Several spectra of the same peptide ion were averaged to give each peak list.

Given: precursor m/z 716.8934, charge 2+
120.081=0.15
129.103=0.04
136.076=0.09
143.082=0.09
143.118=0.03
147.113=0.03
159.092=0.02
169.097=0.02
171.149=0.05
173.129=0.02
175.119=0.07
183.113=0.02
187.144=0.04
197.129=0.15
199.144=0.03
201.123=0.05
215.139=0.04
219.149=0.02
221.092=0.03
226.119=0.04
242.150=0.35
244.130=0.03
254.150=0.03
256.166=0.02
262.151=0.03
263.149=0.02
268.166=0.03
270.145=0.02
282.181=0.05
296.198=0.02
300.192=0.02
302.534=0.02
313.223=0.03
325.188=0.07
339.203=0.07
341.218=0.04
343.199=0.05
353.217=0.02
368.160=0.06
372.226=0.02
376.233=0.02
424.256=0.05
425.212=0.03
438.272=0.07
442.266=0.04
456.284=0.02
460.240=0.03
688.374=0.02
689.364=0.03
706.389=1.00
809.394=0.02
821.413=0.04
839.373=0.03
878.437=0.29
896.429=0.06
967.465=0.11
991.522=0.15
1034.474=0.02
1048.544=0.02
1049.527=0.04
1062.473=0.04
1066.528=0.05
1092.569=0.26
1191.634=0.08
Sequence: AAVVTLGDPALYSR (99%)
Modifications: none; Calculated mass: 1431.7722 Da; Explained intensity: 70%; Bond coverage: 10 of 13; From protein: Uncharacterized N-acetyltransferase YhbS (yhbS, P63417); Protein's organism: Escherichia coli; Residues whose order the peaks leave open: P9-L11
Identified fragments:
706.389 → y6
242.150 → b3
878.437 → y8
1092.569 → y10
991.522 → y9
197.129 → internal TL-H2O
143.082 → b2
136.076 → immonium Y
1191.634 → y11
175.119 → y1
282.181 → internal PAL
171.149 → internal VV-CO
424.256 → b5-H2O
201.123 → internal VT
821.413 → y7
187.144 → internal TL-CO
341.218 → b4
215.139 → internal TL
442.266 → b5
425.212 → y3
689.364 → y6-NH3
262.151 → y2
313.223 → a4
199.144 → internal VV
169.097 → internal PA
183.113 → internal VT-H2O
300.192 → internal VVT
173.129 → internal VT-CO
688.374 → y6-H2O

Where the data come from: The material is from Escherichia coli. Fragmentation method: HCD.